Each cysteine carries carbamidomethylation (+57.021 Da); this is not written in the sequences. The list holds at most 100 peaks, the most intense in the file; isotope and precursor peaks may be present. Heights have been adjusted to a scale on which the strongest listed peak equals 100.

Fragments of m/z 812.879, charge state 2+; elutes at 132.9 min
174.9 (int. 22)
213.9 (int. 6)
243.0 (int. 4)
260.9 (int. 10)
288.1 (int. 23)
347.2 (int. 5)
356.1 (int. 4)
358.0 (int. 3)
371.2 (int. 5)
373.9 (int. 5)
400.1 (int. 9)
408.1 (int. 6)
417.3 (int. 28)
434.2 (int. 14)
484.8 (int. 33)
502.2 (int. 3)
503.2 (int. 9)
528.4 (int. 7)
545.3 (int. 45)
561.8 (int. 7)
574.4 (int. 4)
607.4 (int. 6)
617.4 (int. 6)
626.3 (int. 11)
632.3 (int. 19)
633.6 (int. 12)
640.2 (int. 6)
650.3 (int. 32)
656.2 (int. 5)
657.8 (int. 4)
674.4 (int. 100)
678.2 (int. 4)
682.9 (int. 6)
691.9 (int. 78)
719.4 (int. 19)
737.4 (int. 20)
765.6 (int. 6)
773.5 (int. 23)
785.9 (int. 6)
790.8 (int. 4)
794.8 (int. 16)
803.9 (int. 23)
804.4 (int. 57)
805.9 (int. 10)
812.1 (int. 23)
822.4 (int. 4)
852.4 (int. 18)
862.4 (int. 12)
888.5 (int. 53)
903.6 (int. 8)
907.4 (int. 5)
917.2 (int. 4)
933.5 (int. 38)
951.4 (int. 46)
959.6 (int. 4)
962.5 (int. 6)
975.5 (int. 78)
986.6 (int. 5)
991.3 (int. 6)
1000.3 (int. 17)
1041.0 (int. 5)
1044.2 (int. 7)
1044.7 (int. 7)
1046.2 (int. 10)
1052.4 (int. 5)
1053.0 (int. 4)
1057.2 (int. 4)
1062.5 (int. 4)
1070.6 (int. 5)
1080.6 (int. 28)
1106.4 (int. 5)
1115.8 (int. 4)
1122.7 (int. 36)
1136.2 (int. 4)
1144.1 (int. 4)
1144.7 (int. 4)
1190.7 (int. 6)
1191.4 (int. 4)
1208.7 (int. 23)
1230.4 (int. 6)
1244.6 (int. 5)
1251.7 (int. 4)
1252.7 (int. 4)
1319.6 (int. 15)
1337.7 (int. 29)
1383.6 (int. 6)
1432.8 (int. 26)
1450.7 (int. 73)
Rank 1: EIMEFSDVEKEIR (almost certain)
Calculated mass: 1623.7814 Da; Backbone bonds with an ion: 11 of 12; Neutral mass: 1623.743 Da
Fragment annotation:
| m/z | ion |
|---|---|
| 243.0 | b2 |
| 288.1 | y2 |
| 356.1 | b3-H2O |
| 400.1 | y3-NH3 |
| 417.3 | y3 |
| 503.2 | b4 |
| 528.4 | y4-NH3 |
| 545.3 | y4 |
| 561.8 | y9++ |
| 626.3 | y10++ |
| 632.3 | b5-H2O |
| 650.3 | b5 |
| 674.4 | y5 |
| 691.9 | y11++ |
| 719.4 | b6-H2O |
| 737.4 | b6 |
| 773.5 | y6 |
| 803.9 | precursor-H2O++ |
| 852.4 | b7 |
| 888.5 | y7 |
| 933.5 | b8-H2O |
| 951.4 | b8 |
| 975.5 | y8 |
| 1052.4 | a9 |
| 1062.5 | b9-H2O |
| 1080.6 | b9 |
| 1122.7 | y9 |
| 1190.7 | b10-H2O |
| 1208.7 | b10 |
| 1251.7 | y10 |
| 1319.6 | b11-H2O |
| 1337.7 | b11 |
| 1432.8 | b12-H2O |
| 1450.7 | b12 |

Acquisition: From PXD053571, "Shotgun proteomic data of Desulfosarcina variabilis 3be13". Organism of origin: Desulfosarcina variabilis str. Montpellier. Desulfosarcina variabilis 3be13, a sulfate-reducing bacterium, was grown on different organic substrates and analysed by shotgun proteomics. The design compares protein abundance across substrate adaptation conditions with biological replicates. Sample details: strain: 3be13; material: cell pellet. Digestion protease: trypsin. Data were collected on Bruker Daltonics amaZon series. Fragments were measured at unit resolution, so match them within 0.5 m/z.